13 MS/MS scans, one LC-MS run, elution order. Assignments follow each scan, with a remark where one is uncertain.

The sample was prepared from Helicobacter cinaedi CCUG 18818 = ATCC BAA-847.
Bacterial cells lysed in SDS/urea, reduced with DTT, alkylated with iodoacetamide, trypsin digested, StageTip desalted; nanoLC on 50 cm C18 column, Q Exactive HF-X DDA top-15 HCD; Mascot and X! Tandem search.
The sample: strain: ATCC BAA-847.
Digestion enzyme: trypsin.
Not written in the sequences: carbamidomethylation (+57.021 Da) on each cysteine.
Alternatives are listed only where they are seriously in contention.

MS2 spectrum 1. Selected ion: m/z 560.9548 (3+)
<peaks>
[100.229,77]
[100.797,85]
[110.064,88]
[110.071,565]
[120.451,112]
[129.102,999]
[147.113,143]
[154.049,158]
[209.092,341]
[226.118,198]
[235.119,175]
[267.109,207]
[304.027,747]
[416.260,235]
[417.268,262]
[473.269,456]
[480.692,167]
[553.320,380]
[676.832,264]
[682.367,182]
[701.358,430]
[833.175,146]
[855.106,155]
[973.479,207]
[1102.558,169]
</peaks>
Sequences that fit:
1. AKEHLEQYEHLQR | 0.90
Modifications: none
Calculated monoisotopic mass: 1679.8380 Da
Identified fragments: y3 (416.260) | y4 (553.320) | y5 (682.367) | y7 (973.479) | y10^2 (676.832) | H immonium (110.071)

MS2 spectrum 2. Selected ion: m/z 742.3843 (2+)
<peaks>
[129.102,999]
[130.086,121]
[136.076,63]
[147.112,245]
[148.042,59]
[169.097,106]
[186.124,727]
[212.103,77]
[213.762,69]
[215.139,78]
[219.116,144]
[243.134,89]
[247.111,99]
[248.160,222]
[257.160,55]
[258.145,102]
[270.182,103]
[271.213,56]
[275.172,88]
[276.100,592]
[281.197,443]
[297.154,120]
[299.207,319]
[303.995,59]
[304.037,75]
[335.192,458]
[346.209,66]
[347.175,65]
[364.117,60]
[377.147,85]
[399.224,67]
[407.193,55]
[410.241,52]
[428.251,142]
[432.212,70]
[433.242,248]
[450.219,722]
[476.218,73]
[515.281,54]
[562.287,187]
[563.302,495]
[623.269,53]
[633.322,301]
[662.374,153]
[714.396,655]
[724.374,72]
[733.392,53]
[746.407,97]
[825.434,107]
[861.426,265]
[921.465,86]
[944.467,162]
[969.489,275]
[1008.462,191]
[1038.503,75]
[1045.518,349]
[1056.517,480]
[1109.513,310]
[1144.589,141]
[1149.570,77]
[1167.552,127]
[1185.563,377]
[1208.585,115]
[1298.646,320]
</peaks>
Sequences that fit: no peptide assigned
Part of the spectrum fits: GAM(ox)VTM(ox)DIAESAQK, 2+, precursor 742.34. Ions: y1 (147.112) | y2 (275.172) | b3 (276.100) | y3 (346.209) | y4 (433.242) | b5 (476.218) | y5 (562.287) | y6 (633.322) | y7 (746.407) | y8 (861.426) | y9 (1008.462) | y10 (1109.513) | y11 (1208.585)

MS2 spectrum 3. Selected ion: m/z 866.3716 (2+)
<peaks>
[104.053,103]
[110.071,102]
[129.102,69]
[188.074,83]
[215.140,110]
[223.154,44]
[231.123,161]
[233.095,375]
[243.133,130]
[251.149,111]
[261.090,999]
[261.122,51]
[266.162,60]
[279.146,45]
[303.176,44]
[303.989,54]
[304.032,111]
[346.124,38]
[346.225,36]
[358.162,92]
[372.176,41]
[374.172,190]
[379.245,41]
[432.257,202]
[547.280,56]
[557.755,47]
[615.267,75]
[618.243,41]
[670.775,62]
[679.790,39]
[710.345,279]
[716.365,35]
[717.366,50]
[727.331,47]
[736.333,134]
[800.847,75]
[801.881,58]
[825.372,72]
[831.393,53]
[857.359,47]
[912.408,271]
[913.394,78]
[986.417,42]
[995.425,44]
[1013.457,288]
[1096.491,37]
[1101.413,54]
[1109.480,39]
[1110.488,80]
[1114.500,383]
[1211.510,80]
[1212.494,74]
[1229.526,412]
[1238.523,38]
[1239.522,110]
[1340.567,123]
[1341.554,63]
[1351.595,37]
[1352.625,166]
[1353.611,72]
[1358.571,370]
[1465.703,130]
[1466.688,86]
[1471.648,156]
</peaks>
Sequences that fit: unknown
Part of the spectrum fits: KHLLEYDDVANEQR, 2+, precursor 865.43. Ions: b2 (266.162) | y2 (303.176) | b3 (379.245) | y6 (716.365) | y7 (831.393) | y9 (1109.480) | y10 (1238.523)

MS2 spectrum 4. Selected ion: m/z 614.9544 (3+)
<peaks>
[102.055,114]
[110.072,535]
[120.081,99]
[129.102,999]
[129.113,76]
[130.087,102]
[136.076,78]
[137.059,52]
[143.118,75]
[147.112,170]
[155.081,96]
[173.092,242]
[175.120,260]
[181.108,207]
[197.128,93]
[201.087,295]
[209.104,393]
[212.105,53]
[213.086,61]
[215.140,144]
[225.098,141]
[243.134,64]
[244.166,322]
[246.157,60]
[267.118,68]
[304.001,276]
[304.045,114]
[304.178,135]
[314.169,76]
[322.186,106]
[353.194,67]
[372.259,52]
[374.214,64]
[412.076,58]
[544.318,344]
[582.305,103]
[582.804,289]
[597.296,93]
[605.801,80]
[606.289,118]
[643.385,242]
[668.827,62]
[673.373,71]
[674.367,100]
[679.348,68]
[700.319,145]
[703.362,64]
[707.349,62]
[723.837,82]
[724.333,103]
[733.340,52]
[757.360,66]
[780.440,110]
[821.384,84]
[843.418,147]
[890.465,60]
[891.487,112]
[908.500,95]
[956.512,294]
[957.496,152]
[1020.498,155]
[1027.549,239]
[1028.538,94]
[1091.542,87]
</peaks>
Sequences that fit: no confident match

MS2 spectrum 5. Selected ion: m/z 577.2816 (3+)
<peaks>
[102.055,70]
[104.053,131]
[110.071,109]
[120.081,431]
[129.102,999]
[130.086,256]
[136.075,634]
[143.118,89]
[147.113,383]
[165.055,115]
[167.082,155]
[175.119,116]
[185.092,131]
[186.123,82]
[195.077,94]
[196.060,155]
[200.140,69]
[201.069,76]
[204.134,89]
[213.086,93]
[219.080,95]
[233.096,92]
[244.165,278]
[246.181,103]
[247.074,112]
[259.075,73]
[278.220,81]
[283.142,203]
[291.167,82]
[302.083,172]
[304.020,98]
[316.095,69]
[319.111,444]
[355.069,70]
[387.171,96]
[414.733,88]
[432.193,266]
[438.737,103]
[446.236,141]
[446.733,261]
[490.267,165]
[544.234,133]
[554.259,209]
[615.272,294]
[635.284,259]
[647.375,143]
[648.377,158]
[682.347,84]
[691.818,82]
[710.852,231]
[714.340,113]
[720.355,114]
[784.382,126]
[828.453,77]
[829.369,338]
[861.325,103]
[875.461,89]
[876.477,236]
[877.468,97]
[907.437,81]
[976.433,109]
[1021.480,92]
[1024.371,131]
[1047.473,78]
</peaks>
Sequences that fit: unidentified

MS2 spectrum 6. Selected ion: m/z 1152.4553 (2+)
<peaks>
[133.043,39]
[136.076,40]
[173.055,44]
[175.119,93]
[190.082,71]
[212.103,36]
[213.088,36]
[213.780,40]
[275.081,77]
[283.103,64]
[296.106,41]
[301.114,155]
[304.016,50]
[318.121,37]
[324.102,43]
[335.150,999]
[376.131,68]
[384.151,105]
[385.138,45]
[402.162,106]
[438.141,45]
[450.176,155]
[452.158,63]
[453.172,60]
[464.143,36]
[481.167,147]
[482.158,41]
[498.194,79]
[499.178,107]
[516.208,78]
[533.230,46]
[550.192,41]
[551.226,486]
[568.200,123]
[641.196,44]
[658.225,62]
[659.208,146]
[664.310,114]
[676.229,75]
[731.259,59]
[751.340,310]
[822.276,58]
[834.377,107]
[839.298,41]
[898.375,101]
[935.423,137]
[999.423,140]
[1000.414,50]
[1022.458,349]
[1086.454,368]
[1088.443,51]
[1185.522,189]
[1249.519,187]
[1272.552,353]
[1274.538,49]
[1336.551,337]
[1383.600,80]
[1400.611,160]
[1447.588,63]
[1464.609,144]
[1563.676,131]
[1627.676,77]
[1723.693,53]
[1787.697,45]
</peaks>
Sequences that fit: no peptide assigned

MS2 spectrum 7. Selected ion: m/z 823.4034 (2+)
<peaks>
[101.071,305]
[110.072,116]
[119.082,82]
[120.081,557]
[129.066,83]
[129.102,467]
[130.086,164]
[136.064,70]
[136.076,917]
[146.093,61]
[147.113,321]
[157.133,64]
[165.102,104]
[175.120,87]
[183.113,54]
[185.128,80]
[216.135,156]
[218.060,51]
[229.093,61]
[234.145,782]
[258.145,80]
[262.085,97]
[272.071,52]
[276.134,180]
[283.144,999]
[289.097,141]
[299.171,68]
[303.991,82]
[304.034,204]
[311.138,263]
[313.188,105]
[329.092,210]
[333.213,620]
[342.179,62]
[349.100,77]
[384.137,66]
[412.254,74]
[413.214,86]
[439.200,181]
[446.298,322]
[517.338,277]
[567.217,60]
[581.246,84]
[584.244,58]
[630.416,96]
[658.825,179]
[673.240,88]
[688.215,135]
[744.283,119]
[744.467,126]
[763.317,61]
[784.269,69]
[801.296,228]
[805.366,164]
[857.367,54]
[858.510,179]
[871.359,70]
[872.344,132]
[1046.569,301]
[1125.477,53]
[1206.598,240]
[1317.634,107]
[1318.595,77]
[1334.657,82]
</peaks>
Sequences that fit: unknown

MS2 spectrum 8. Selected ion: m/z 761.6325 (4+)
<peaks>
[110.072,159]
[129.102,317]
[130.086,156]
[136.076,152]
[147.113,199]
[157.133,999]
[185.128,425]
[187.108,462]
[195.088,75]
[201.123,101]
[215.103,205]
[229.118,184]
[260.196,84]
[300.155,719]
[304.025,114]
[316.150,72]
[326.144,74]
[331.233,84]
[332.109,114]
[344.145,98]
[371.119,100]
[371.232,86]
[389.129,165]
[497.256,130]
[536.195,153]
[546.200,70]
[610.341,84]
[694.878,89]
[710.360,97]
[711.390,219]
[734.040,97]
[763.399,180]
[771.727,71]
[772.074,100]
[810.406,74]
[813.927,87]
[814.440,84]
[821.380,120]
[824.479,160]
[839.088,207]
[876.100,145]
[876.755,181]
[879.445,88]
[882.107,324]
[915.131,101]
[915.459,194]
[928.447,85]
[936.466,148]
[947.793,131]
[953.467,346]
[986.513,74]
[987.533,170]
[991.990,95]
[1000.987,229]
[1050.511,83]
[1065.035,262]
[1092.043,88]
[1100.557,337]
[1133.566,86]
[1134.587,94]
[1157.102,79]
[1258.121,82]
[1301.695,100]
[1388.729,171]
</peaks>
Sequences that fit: no confident match

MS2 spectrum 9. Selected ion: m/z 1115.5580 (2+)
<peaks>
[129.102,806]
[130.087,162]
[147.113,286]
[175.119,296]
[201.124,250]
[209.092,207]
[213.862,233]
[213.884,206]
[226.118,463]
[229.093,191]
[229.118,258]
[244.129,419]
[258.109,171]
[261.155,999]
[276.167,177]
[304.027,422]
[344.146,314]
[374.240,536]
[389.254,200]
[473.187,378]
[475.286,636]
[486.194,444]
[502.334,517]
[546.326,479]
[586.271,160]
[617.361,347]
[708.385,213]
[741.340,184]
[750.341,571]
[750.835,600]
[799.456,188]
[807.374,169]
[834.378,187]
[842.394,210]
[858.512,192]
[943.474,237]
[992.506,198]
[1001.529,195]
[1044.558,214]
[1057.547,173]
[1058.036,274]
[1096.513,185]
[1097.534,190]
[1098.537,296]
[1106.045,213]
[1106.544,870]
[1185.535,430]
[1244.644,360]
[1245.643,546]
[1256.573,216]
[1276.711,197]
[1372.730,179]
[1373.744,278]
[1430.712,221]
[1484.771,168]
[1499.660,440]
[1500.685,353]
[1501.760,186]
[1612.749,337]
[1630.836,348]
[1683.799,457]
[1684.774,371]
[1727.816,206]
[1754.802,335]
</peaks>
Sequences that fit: no confident match

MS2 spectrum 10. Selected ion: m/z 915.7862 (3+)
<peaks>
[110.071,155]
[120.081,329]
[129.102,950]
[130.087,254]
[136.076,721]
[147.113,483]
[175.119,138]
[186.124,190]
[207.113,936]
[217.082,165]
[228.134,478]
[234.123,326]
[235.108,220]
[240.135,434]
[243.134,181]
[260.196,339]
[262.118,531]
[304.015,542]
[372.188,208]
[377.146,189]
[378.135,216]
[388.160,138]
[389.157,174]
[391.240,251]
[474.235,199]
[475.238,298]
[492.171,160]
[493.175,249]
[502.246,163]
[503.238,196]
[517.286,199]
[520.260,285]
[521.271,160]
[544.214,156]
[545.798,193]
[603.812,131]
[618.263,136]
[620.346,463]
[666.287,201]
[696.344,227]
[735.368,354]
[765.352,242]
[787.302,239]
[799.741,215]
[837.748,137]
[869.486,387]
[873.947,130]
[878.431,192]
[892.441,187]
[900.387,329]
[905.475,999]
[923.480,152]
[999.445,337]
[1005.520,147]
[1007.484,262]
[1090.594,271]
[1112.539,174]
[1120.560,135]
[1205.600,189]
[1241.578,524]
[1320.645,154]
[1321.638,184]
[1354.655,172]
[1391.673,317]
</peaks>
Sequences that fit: none found

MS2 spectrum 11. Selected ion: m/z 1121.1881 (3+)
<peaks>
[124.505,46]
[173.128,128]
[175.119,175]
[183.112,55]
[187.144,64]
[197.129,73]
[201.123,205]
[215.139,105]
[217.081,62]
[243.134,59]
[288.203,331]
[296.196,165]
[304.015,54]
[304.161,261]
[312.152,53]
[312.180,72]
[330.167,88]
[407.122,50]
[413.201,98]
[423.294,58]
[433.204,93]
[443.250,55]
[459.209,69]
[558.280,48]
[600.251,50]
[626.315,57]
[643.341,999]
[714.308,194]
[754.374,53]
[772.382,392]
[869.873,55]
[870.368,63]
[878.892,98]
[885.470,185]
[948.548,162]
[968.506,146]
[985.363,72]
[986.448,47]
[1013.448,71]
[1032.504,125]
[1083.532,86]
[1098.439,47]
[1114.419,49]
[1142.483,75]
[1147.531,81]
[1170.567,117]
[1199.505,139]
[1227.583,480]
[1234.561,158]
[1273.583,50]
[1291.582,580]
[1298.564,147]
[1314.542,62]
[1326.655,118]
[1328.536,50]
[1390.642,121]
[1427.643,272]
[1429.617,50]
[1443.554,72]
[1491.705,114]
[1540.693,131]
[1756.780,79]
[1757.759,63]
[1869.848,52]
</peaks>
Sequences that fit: unknown

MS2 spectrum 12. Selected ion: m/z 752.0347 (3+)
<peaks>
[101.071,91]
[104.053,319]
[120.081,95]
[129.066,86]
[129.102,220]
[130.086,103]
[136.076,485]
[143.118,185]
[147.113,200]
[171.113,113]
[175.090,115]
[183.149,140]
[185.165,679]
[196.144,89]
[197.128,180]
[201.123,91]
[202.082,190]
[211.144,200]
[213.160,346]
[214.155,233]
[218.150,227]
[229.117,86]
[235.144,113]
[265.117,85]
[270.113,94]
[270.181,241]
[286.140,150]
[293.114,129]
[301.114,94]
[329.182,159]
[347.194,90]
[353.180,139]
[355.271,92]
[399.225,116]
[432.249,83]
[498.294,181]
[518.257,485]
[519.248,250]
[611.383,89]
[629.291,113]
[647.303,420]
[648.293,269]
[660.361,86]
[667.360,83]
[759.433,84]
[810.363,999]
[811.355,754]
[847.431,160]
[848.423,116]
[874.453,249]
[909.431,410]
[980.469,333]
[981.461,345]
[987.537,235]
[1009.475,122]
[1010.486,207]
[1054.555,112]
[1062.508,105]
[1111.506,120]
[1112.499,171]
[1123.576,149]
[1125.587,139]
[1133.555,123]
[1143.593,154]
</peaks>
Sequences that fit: unidentified

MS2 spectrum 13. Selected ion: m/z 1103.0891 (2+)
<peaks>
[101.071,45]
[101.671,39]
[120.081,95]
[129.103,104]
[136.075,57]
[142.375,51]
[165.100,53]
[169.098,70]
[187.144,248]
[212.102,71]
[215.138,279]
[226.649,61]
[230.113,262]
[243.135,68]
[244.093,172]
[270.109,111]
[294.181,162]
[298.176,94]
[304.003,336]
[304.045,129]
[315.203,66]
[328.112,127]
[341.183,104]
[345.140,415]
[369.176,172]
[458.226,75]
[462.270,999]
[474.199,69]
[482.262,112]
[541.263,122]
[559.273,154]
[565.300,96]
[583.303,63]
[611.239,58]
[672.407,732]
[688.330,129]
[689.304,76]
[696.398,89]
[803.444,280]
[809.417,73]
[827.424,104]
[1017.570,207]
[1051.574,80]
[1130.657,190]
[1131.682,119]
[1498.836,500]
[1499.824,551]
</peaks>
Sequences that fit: unknown